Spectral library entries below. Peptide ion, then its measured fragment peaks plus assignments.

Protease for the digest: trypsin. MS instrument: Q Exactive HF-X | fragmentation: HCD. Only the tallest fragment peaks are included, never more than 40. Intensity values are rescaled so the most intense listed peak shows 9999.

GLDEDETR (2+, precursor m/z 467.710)
70.066 Th / 5131
72.082 Th / 2966
84.081 Th / 1365
86.097 Th / 4948 L/I immonium
102.055 Th / 1961 E immonium
110.072 Th / 1285
120.081 Th / 1238
129.066 Th / 1459
129.103 Th / 2734
131.082 Th / 1896
136.076 Th / 4536
141.103 Th / 2462
143.118 Th / 9999 a2
147.076 Th / 3664
157.061 Th / 1427
159.077 Th / 1533
169.097 Th / 3144
171.113 Th / 3022 b2
173.129 Th / 2123
175.072 Th / 2524
175.119 Th / 3474 y1
177.103 Th / 2617
276.168 Th / 1515 y2
371.207 Th / 2820
379.711 Th / 1692
380.213 Th / 7616
435.254 Th / 1312
487.336 Th / 2041
488.210 Th / 1282
520.235 Th / 1755 y4
578.317 Th / 3281
590.327 Th / 2189
591.329 Th / 3730
613.835 Th / 2365
649.280 Th / 1265 y5
661.363 Th / 1224
662.365 Th / 2737
731.340 Th / 1537
759.422 Th / 1932
764.305 Th / 3554 y6
P(correct): 0.99

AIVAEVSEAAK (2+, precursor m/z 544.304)
84.082 Th / 1828 K-17 immonium
86.097 Th / 9862 L/I immonium
101.072 Th / 1153
102.056 Th / 927 E immonium
110.072 Th / 1571
120.081 Th / 2309
127.087 Th / 1500
129.103 Th / 4426 y1-18
130.087 Th / 1341 y1-17
131.082 Th / 1052
136.076 Th / 9999
143.118 Th / 1389
147.113 Th / 2413 y1
155.082 Th / 1782
157.134 Th / 5224 a2
159.077 Th / 1402
171.113 Th / 1677
171.150 Th / 3122
175.119 Th / 2776
185.129 Th / 4472 b2
185.166 Th / 1119
199.145 Th / 1645
207.113 Th / 1583
218.150 Th / 876 y2
235.145 Th / 1393
244.166 Th / 1848
284.125 Th / 1222
284.197 Th / 1681 b3
331.197 Th / 989
437.235 Th / 2320
644.377 Th / 1041
647.651 Th / 1734
647.985 Th / 1721
660.351 Th / 854
692.348 Th / 1066
733.371 Th / 1272 y7
804.409 Th / 2047 y8
805.428 Th / 1291
816.446 Th / 994
903.476 Th / 1338 y9
P(correct): 0.99

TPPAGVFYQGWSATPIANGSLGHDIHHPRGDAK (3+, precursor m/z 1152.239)
296.160 Th / 1366 b3
367.196 Th / 1585 b4
422.239 Th / 1377 int. PPAGV
505.276 Th / 1795 b6-18
523.287 Th / 4351 b6
643.352 Th / 6351 y6
652.341 Th / 1323 b7-18
670.351 Th / 2763 b7
780.411 Th / 3447 y7
833.417 Th / 1760 b8
917.466 Th / 2278 y8
961.476 Th / 1789 b9
996.511 Th / 3421 y19(2+)
1030.553 Th / 4134 y9
1047.534 Th / 1613
1080.208 Th / 1461
1080.526 Th / 1634
1082.559 Th / 1410 y21(2+)
1086.197 Th / 3520 y31(3+)
1118.549 Th / 8057 y32(3+)
1120.480 Th / 1244
1126.076 Th / 2744 y22(2+)
1144.052 Th / 1840
1145.578 Th / 1369 y10
1146.560 Th / 4038 p-17(3+)
1219.114 Th / 1336 y23(2+)
1219.609 Th / 2198 y23(2+) iso1
1239.110 Th / 1276 y24-17(2+)
1247.624 Th / 5207 y24(2+)
1248.108 Th / 7194
1303.145 Th / 2092 y25-17(2+)
1311.655 Th / 2013 y25(2+)
1339.665 Th / 1547 y12
1393.168 Th / 3811 y26(2+)
1466.701 Th / 5434 y27(2+)
1468.668 Th / 2219
1544.745 Th / 2562 y29(2+)
1580.262 Th / 1261 y30(2+)
1620.275 Th / 2955 y31-17(2+)
1628.782 Th / 9999 y31(2+)
P(correct): 0.99

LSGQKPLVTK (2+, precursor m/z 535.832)
84.045 Th / 935 Q-17 immonium
84.082 Th / 2740 K-17 immonium
86.097 Th / 6047 L/I immonium
101.072 Th / 1461 Q immonium
104.053 Th / 1371
110.072 Th / 1333
112.076 Th / 2424
120.081 Th / 1007
129.103 Th / 9071 y1-18
130.087 Th / 2316 y1-17
131.082 Th / 1020
136.076 Th / 1389
147.113 Th / 5035 y1
149.045 Th / 1063
167.056 Th / 2318
173.129 Th / 3090 a2
175.119 Th / 3318
183.112 Th / 880 b2-18
201.124 Th / 3994 b2
230.150 Th / 1067 a3
240.135 Th / 1414 b3-18
243.615 Th / 978
248.161 Th / 4616 y2
275.125 Th / 888
275.171 Th / 893
281.052 Th / 1869
299.062 Th / 9999
359.029 Th / 1307
386.203 Th / 1084 b4
415.037 Th / 3282
435.775 Th / 2804 y8(2+)
479.291 Th / 6847 y9(2+)
526.831 Th / 982 p-18(2+)
549.290 Th / 1016
557.366 Th / 3978 y5
617.291 Th / 2758
685.460 Th / 1518 y6
823.507 Th / 1080 b8
870.539 Th / 1912 y8
957.575 Th / 1231 y9
P(correct): 0.99

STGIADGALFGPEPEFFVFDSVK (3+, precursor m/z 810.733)
171.113 Th / 1443 int. GI
175.119 Th / 2062
189.087 Th / 1257 b2
199.108 Th / 3400 int. PE-28
201.124 Th / 1567
215.139 Th / 1666
227.103 Th / 6378 int. PE
228.099 Th / 1890 b3-18
229.119 Th / 1416
242.150 Th / 1205 int. GIA
244.093 Th / 1335 int. ADG
284.123 Th / 2330 int. GPE
302.266 Th / 1361
331.197 Th / 1628 a4
333.211 Th / 1453 y3
359.193 Th / 2865 b4
374.172 Th / 1551 int. PEF
431.192 Th / 1521 int. FGPE
595.311 Th / 3689 y5
596.306 Th / 1330
607.809 Th / 3611 y10(2+)
620.311 Th / 1266 int. PEFFV
655.304 Th / 1323 b8-18
673.315 Th / 1555 b8
694.382 Th / 3472 y6
750.387 Th / 2258
768.383 Th / 1315 b9-18
786.385 Th / 1382 b9
802.408 Th / 1390
832.407 Th / 1368
841.442 Th / 4140 y7
903.456 Th / 1453
984.518 Th / 1974
988.519 Th / 4886 y8
990.506 Th / 1881 b11
1033.541 Th / 1316
1117.545 Th / 2146 y9
1214.609 Th / 9999 y10
1440.677 Th / 1296 y12
1497.696 Th / 1324
P(correct): 0.99

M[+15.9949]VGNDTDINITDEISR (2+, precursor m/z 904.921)
129.103 Th / 1396
136.076 Th / 1500
147.113 Th / 937
155.118 Th / 2218
175.119 Th / 1838 y1
183.113 Th / 713 b2-64
207.113 Th / 748
219.116 Th / 9999 a2
240.134 Th / 697 b3-64
244.166 Th / 708
247.111 Th / 4389 b2
262.151 Th / 2298 y2
304.133 Th / 1449 b3
369.188 Th / 689
375.236 Th / 1089 y3
418.174 Th / 754 b4
504.279 Th / 2491 y4
533.202 Th / 1103 b5
619.308 Th / 1743 y5
631.320 Th / 2771
706.355 Th / 856
720.353 Th / 5829 y6
793.387 Th / 2345
833.442 Th / 2412 y7
836.397 Th / 887
845.395 Th / 721
861.401 Th / 695
873.426 Th / 897
896.413 Th / 1350 p-17(2+)
919.426 Th / 1090
947.480 Th / 6586 y8
1060.562 Th / 3891 y9
1175.593 Th / 2668 y10
1276.639 Th / 2993 y11
1296.650 Th / 754
1391.665 Th / 2102 y12
1505.710 Th / 1319 y13
1506.693 Th / 817
1545.720 Th / 765
1562.734 Th / 4621 y14
P(correct): 0.99